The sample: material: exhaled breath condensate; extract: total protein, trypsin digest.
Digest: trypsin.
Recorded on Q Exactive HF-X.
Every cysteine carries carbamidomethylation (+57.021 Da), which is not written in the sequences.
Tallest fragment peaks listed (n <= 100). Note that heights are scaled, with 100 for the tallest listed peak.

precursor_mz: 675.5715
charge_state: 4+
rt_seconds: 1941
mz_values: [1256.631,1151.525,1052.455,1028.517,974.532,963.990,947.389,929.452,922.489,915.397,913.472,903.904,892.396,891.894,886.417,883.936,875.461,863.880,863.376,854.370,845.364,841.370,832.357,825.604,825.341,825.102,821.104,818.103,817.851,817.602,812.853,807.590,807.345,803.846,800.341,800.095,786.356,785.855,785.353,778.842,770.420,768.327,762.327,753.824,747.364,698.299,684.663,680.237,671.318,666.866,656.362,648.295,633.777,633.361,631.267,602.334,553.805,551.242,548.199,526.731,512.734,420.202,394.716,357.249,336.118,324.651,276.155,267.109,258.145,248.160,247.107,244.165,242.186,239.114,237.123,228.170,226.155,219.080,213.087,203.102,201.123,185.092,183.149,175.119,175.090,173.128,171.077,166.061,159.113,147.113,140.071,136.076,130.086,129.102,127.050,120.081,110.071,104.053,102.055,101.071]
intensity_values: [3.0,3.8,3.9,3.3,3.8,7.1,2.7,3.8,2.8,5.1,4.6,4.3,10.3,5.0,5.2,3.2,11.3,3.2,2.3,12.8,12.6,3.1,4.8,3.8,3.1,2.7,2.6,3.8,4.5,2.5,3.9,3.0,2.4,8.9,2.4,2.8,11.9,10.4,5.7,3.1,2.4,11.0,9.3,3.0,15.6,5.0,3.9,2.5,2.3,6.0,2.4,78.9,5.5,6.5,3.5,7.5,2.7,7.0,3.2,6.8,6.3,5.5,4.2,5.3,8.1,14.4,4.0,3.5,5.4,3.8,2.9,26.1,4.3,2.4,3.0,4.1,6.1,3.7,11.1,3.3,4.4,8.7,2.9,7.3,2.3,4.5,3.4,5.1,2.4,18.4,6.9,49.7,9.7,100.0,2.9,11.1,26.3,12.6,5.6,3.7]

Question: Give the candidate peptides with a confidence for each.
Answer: (fo)-HTTERDFHVDEQTTVKVPMMNR, fairly confident

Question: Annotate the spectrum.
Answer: imm(Q) (101.071); imm(E) (102.055); imm(M) (104.053); imm(H) (110.071); imm(F) (120.081); b1 (166.061); y1 (175.119); a2 (239.114); b2 (267.109); y5 2+ (324.651); y3 (420.202); b8 2+ (526.731); y4 (551.242); y5-NH3 (631.267); b10 2+ (633.777); y5 (648.295); prec-NH3 4+ (671.318); b17 3+ (684.663); b11 2+ (698.299); y6 (747.364); b12 2+ (762.327); b6 (768.327); b13-H2O 2+ (803.846); b13 2+ (812.853); b14-H2O 2+ (854.370); b14 2+ (863.376); b14 2+ isotope (863.880); y7 (875.461); y15-H2O 2+ (883.936); b15-H2O 2+ (903.904); b7 (915.397); y8 (974.532); b8 (1052.455); b9 (1151.525)

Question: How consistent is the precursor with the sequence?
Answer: Theory gives m/z 675.5721; the error is then -0.8 ppm.

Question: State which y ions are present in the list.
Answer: y1, y3, y4, y5, y6, y7 and y8.

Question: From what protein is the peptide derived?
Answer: Alpha-1-antiproteinase (SERPINA1, P34955, Bos taurus), residues 224 to 245.